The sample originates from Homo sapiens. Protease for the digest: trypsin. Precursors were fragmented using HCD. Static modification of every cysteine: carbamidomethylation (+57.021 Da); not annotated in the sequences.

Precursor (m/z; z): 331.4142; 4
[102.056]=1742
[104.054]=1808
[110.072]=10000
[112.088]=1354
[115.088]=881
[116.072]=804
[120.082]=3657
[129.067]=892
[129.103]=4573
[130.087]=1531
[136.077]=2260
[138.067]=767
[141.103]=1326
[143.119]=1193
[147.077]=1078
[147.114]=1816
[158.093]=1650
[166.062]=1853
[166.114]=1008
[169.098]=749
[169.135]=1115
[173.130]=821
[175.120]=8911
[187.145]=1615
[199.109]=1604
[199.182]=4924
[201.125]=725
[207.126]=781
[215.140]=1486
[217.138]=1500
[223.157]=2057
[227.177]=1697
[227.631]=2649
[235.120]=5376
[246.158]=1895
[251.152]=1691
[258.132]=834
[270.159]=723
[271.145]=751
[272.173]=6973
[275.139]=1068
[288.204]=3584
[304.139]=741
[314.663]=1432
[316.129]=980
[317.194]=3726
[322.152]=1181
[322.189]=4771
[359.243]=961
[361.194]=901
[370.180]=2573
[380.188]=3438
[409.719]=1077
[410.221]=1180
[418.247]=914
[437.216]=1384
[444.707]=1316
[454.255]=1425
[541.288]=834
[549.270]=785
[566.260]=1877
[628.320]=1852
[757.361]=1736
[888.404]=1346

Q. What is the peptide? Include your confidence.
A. SPHIMESSHAAR
Posterior probability: 99%

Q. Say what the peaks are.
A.
ion	m/z
y1	175.120
y2	246.158
y3	317.194
y4	454.255
y4 2+	227.631
y5	541.288
y5 2+	271.145
y6	628.320
y6 2+	314.663
y7	757.361
y8	888.404
y8 2+	444.707
y10 3+	380.188
b3	322.152
y1-NH3	158.093
y7-H2O 2+	370.180
b3-H2O	304.139
E immonium	102.056
M immonium	104.054
H immonium	110.072
R-NH3 immonium	112.088